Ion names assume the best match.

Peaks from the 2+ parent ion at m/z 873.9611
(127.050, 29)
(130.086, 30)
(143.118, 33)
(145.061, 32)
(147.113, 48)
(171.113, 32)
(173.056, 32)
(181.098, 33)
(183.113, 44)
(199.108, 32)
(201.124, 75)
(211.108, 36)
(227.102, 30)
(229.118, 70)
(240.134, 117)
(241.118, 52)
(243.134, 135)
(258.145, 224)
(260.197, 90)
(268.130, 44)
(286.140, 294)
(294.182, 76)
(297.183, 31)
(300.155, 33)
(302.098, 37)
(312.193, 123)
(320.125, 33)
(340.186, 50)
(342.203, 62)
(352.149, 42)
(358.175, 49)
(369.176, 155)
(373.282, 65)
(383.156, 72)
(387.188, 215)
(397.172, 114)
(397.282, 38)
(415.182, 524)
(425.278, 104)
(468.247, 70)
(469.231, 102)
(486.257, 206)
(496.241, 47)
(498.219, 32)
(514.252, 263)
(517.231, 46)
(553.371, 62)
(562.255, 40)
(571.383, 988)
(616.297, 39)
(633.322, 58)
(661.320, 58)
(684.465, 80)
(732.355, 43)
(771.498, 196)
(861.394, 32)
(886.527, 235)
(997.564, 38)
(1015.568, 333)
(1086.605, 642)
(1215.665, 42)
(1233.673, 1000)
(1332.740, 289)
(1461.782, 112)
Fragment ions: {"130.086": "y1-NH3", "143.118": "internal-GI-CO", "145.061": "a2", "147.113": "y1", "171.113": "internal-GI", "173.056": "b2", "181.098": "internal-PT-H2O", "183.113": "internal-SL-H2O", "199.108": "internal-PT", "201.124": "internal-SL", "211.108": "internal-EV-H2O", "229.118": "internal-EV", "243.134": "internal-IE", "258.145": "a3", "260.197": "y2", "268.130": "b3-H2O", "286.140": "b3", "294.182": "internal-LPT-H2O", "300.155": "internal-GIE", "312.193": "internal-LPT", "342.203": "internal-IEV", "373.282": "y3", "387.188": "a4", "397.172": "b4-H2O", "415.182": "b4", "425.278": "internal-LPTL", "486.257": "a5", "496.241": "b5-H2O", "514.252": "b5", "553.371": "y5-H2O", "571.383": "y5", "633.322": "a6", "661.320": "b6", "684.465": "y6", "732.355": "b7", "771.498": "y7", "861.394": "b8", "886.527": "y8", "997.564": "y9-H2O", "1015.568": "y9", "1086.605": "y10", "1215.665": "y11-H2O", "1233.673": "y11", "1332.740": "y12", "1461.782": "y13"}
First choice: N(+0.98)GIEVFAEDSLPTLLK
How sure: high, 99%
Could also be: none found
Mass error: -0.6 ppm | Matched intensity: 87% | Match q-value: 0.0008 | Protein match: D-isomer specific 2-hydroxyacid dehydrogenase NAD-binding domain-containing protein (BJF96_g5813, A0A2J8D4G8) | Location: 183-198 | Taxon: Verticillium dahliae | Measured neutral mass: 1745.908 Da

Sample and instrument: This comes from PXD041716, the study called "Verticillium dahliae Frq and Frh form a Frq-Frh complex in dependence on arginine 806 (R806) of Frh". The sample was obtained from Verticillium dahliae JR2. Experimental condition: strain: JR2; material: mycelium; medium: simulated xylem medium; time: 2 days; extract: GFP pull-down eluate. Digestion of the proteins employed trypsin. Instrument of acquisition: Q Exactive HF. The software merged each recognised isotope cluster into one peak at charge 1.